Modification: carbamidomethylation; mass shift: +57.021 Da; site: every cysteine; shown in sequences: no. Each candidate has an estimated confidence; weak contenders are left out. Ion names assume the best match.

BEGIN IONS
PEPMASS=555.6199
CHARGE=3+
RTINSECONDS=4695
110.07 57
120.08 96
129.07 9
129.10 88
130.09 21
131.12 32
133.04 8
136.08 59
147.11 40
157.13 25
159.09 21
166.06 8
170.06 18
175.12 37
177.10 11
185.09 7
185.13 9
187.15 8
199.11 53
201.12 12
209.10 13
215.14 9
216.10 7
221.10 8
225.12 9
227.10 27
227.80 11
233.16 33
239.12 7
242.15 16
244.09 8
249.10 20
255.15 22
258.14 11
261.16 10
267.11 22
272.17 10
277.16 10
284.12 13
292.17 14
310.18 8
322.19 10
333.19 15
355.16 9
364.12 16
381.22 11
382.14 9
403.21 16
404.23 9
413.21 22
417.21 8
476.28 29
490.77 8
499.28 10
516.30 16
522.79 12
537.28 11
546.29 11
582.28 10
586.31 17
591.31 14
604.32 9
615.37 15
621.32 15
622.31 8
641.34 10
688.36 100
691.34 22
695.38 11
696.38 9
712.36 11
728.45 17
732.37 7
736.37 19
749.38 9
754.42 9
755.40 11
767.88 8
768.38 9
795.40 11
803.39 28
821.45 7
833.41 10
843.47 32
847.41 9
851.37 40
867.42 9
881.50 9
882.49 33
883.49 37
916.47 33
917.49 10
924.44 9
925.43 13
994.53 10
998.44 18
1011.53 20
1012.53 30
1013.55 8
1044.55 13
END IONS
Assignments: 688.36 y6, 136.08 immonium Y, 175.12 y1, 916.47 y8, 476.28 y4, 803.39 y7, 242.15 b2, 591.31 y5, 1044.55 y9, 522.79 y9++, 712.36 y12++, 225.12 b2-NH3, 749.38 b6, 604.32 y10++
Peptide call: LQDTYKLDPDTISR, 99%
Modified residues: none
Chemical formula: C72H117N19O26
Calculated mass: 1663.8417 Da
Explained intensity: 20%
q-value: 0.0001
Protein: Prolyl 4-hydroxylase subunit alpha-2 (P4ha2, Q60716)
Stretches of unproven order: L1-Q2, D3-T4, T11-S13
Probable co-eluting peptide: IFCSEAAWK (2+), giving 147.11 y1, 261.16 b2, 333.19 y2, 404.23 y3, 691.34 y6, 851.37 y7, 998.44 y8

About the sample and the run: The sample is from Mus musculus. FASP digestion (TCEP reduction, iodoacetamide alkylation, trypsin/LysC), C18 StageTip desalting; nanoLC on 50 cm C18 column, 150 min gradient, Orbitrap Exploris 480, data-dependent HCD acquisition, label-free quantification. enzyme=trypsin. Instrument used: Orbitrap Exploris 480. Fragmentation used: HCD.